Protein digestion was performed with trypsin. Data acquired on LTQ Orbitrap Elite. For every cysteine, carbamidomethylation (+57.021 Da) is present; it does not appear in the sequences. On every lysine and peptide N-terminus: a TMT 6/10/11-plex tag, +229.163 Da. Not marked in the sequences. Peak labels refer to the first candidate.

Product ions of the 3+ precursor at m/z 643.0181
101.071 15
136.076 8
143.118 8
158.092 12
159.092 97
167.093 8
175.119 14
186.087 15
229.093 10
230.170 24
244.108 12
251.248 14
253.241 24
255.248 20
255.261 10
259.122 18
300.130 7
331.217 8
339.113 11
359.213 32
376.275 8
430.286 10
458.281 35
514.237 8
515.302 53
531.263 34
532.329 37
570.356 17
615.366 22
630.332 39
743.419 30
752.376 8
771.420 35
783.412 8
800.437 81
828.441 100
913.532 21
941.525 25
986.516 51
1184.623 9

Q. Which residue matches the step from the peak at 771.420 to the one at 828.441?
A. Taking the difference yields 57.021, in agreement with glycine (G), residue mass 57.021.

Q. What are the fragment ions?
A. y(1) +R = 175.119; y(5) = 531.263; y(6) +V = 630.332; y(7) +L = 743.419; y(8) +G = 800.437; y(9) +W = 986.516; b(1) +E = 359.213; b(2) +V = 458.281; b(3) +G = 515.302; b(5) +QQ = 771.420; b(6) +G = 828.441; b(7) +L = 941.525; b(9) +WG = 1184.623; y(1)-NH3 = 158.092; y(5)-NH3 = 514.237; y(8)-NH3 = 783.412; a(1) = 331.217; a(2) = 430.286; a(7) = 913.532; int. GQ = 186.087; int. NN = 229.093; int. WG = 244.108; int. NNA = 300.130; immonium Q = 101.071; immonium W = 159.092; cleaved tag = 230.170

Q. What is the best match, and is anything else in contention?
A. EVGQQGLWGLVNNAGR (confidence 99%)

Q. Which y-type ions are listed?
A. y1, y5, y6, y7, y8 and y9.

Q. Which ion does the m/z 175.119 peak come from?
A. m/z 175.119: y(1), the last residue (R), charge 1+.